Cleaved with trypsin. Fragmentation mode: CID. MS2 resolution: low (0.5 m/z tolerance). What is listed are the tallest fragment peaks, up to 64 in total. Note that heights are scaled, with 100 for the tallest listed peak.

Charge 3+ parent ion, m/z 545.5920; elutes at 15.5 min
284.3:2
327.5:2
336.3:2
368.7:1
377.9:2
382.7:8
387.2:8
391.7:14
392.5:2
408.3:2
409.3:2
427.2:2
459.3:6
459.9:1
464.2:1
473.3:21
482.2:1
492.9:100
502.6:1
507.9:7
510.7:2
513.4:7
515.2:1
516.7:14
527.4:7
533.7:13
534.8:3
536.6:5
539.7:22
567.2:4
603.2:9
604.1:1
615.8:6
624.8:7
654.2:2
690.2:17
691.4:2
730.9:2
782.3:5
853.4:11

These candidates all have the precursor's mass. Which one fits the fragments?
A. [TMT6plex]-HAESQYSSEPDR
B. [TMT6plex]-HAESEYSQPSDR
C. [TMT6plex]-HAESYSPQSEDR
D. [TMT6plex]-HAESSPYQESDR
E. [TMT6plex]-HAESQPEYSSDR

A, i.e. [TMT6plex]-HAESQYSSEPDR. b and y ions matched to peaks: 16 for A, 9 for B, 7 for C, 6 for D and 11 for E.

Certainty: 0.99
Interpreted peaks: 284.3 is b3²⁺ | 387.2 is y3 | 391.7 is b5²⁺ | 427.2 is y7²⁺ | 473.3 is b6²⁺ | 516.7 is b7²⁺ | 539.7 is precursor-H2O³⁺ | 567.2 is b3 | 603.2 is y5 | 604.1 is y5 M+1 | 615.8 is b9-H2O²⁺ | 624.8 is b9²⁺ | 654.2 is b4 | 690.2 is y6 | 691.4 is y6 M+1 | 782.3 is b5 | 853.4 is y7